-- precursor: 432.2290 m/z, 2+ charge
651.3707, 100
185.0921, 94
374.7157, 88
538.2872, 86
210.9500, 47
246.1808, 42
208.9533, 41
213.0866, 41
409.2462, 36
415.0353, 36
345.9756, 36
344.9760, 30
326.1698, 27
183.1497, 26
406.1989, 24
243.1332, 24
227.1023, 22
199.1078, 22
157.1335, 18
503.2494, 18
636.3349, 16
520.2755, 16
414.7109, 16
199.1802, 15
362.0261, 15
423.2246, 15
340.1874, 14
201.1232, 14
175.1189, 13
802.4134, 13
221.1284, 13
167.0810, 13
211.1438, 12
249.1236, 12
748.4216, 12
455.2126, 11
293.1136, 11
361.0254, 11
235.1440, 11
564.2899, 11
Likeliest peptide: DPLEYVK
Match confidence: very high
Other candidates: none
Modified residues: none | Elemental formula: C40H62N8O13 | Theoretical neutral mass: 862.4436 Da | Share of listed intensity explained: 62% | Backbone bonds with an ion: 5 of 6 | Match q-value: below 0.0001 | From protein: Flavocytochrome C sulfide dehydrogenase (dhsU, O66598)
Assigned peaks:
246.1808 y2
409.2462 y3
538.2872 y4
651.3707 y5
748.4216 y6
374.7157 y6²⁺
213.0866 b2
326.1698 b3
455.2126 b4
520.2755 y4-H2O
185.0921 a2
423.2246 precursor-H2O²⁺
183.1497 internal PL-CO
211.1438 internal PL
243.1332 internal LE
293.1136 internal EY
340.1874 internal PLE
406.1989 internal LEY
503.2494 internal PLEY

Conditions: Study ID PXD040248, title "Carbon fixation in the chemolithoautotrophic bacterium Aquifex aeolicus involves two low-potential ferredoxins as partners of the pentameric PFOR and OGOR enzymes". Origin (species): Aquifex aeolicus. The sample: strain: VF5; material: cells; medium: SME mineral medium with thiosulfate under H2/CO2; time: late exponential phase; extract: total protein extract (5% SDS), S-Trap digestion. Proteins were subjected to digestion with trypsin. Fragmentation by HCD; spectra measured on Q Exactive.